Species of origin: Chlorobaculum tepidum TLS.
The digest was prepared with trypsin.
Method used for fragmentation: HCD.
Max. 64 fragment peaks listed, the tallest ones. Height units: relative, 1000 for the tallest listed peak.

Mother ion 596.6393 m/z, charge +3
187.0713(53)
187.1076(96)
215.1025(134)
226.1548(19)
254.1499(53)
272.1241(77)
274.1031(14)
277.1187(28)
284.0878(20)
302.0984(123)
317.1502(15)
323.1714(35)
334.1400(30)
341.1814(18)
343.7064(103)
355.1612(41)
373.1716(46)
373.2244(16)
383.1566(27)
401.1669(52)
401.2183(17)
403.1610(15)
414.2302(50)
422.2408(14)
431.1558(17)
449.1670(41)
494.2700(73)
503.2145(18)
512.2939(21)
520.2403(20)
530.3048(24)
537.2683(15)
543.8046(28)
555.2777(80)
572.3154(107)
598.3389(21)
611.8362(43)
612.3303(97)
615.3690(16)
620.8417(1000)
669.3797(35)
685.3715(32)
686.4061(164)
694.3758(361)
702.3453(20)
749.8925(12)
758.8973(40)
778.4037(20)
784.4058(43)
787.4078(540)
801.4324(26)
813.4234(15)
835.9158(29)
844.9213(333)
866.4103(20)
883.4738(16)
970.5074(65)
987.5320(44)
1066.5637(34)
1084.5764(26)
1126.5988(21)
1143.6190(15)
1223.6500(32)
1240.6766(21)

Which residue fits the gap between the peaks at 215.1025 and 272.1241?
The separation is 57.0216, consistent with glycine (G) at residue mass 57.0215.

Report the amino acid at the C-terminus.
R, arginine.

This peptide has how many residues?
The peptide has 18 residues.

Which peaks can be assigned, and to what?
[(615.3690, "y6"), (686.4061, "y7 +A"), (343.7064, "y7 2+"), (801.4324, "y8 +D"), (401.2183, "y8 2+"), (987.5320, "y10 +SV"), (494.2700, "y10 2+"), (543.8046, "y11 2+ +V"), (1143.6190, "y12 +G"), (572.3154, "y12 2+"), (1240.6766, "y13 +P"), (620.8417, "y13 2+"), (694.3758, "y14 2+ +F"), (758.8973, "y15 2+ +E"), (787.4078, "y16 2+ +G"), (844.9213, "y17 2+ +D"), (215.1025, "b2 +VD"), (272.1241, "b3 +G"), (401.1669, "b4 +E"), (598.3389, "y6-NH3"), (669.3797, "y7-NH3"), (784.4058, "y8-NH3"), (883.4738, "y9-NH3"), (970.5074, "y10-NH3"), (1126.5988, "y12-NH3"), (1223.6500, "y13-NH3"), (611.8362, "y13-H2O 2+"), (612.3303, "y13-NH3 2+"), (685.3715, "y14-H2O 2+"), (749.8925, "y15-H2O 2+"), (778.4037, "y16-H2O 2+"), (835.9158, "y17-H2O 2+"), (383.1566, "b4-H2O"), (187.1076, "a2"), (373.1716, "a4"), (187.0713, "internal GE"), (254.1499, "internal PGV"), (277.1187, "internal EF"), (284.0878, "internal DGE-H2O"), (302.0984, "internal DGE"), (334.1400, "internal GEF"), (341.1814, "internal PGVS"), (449.1670, "internal DGEF"), (555.2777, "internal PGVSVD")]

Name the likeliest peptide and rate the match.
VDGEFPGVSVDAGGGLRR
Probability correct: 99%
Competing matches: none

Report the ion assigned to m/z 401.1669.
m/z 401.1669: b4, the first 4 residues (VDGE), charge 1+.

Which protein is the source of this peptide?
Bacteriochlorophyll a protein (fmoA, Q46393), residues 269 to 286.